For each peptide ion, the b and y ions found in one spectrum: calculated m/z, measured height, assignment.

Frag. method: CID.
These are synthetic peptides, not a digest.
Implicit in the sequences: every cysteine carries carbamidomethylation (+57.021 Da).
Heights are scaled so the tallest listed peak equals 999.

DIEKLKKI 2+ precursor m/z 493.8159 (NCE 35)
229.118 = 110 "b2+"
260.197 = 190 "y2+"
315.239 = 20 "y5++"
358.161 = 50 "b3+"
379.760 = 120 "y6++"
388.292 = 80 "y3+"
428.269 = 999 "b7++"
436.302 = 420 "y7++"
486.256 = 70 "b4+"
501.376 = 50 "y4+"
599.340 = 190 "b5+"
629.471 = 180 "y5+"
727.435 = 210 "b6+"
758.513 = 290 "y6+"
855.530 = 50 "b7+"

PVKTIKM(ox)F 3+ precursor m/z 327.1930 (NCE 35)
166.086 = 500 "y1+"
197.128 = 375 "b2+"
213.639 = 62 "b4++"
270.181 = 62 "b5++"
313.122 = 125 "y2+"
334.229 = 62 "b6++"
392.225 = 187 "y6++"
407.746 = 687 "b7++"
441.217 = 437 "y3+"
441.760 = 999 "y7++"
554.301 = 125 "y4+"

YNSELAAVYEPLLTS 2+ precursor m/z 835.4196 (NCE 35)
320.182 = 10 "y3+"
494.188 = 30 "b4+"
530.318 = 260 "y5+"
607.272 = 50 "b5+"
659.361 = 519 "y6+"
678.309 = 160 "b6+"
749.346 = 629 "b7+"
822.424 = 599 "y7+"
848.415 = 370 "b8+"
921.493 = 999 "y8+"
992.530 = 210 "y9+"
1011.478 = 490 "b9+"
1063.567 = 90 "y10+"
1140.521 = 200 "b10+"
1176.651 = 40 "y11+"
1350.658 = 30 "b12+"
1463.742 = 90 "b13+"